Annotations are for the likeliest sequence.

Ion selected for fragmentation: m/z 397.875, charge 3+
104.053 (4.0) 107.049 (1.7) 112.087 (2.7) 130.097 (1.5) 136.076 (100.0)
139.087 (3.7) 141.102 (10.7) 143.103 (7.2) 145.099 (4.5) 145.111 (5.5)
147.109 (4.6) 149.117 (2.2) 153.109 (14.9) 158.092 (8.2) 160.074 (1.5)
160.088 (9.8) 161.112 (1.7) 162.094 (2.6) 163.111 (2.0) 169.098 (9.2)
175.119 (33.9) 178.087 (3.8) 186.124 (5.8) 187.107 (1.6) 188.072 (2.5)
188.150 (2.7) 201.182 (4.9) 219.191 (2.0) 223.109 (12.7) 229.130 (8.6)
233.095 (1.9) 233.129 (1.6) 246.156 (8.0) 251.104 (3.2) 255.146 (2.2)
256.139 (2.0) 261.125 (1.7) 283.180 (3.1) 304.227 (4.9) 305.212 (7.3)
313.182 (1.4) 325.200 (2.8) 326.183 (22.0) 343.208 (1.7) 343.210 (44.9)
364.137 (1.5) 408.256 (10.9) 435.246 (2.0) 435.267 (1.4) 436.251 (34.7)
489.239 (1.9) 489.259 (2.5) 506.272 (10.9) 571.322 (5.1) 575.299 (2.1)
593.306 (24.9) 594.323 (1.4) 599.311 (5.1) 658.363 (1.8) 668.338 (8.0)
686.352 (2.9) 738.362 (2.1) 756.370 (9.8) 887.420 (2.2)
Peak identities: 175.119 = y1 +R, 246.156 = y2 +A, 343.208 = y3 +P, 506.272 = y4 +Y, 593.306 = y5 +S, 756.370 = y6 +Y, 436.251 = b1 +[iTRAQ8plex]-M, 599.311 = b2 +Y, 686.352 = b3 +S, 158.092 = y1-NH3, 229.130 = y2-NH3, 325.200 = y3-H2O, 326.183 = y3-NH3, 489.239 = y4-NH3, 575.299 = y5-H2O, 738.362 = y6-H2O, 668.338 = b3-H2O, 408.256 = a1, 571.322 = a2, 658.363 = a3, 141.102 = internal-PA-CO, 169.098 = internal-PA, 223.109 = internal-YS-CO, 233.129 = internal-YP-CO, 251.104 = internal-YS, 261.125 = internal-YP, 104.053 = M immonium, 112.087 = R-NH3 immonium, 136.076 = Y immonium, 305.212 = intact tag
Proposed sequence: [iTRAQ8plex]-MYSYPAR
Conf.: 99%
Not ruled out: none found
Molecular formula: C47[13C]7H82N13[15N]O14S; Theoretical neutral mass: 1190.6061 Da; Backbone bonds with an ion: 6 of 6; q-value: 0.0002; Protein match: Heterogeneous nuclear ribonucleoproteins C1/C2 (Hnrnpc, Q9Z204); Residues: 136-142; Observed mass: 1190.603 Da; Residues whose order the peaks leave open: none

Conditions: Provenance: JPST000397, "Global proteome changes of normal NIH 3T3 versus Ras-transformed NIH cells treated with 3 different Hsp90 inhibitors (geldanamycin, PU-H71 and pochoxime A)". Origin (species): Mus musculus. Recorded for this sample: material: cultured fibroblast cells; time: 24 h treatment; medium: DMEM with 10% fetal bovine serum; mixed in run: normal NIH-3T3 and Ras-transformed NIH-3T3 cells treated with vehicle (DMSO), geldanamycin, PU-H71 or pochoxime A. The protease used was trypsin. The instrument in this experiment was TripleTOF 5600.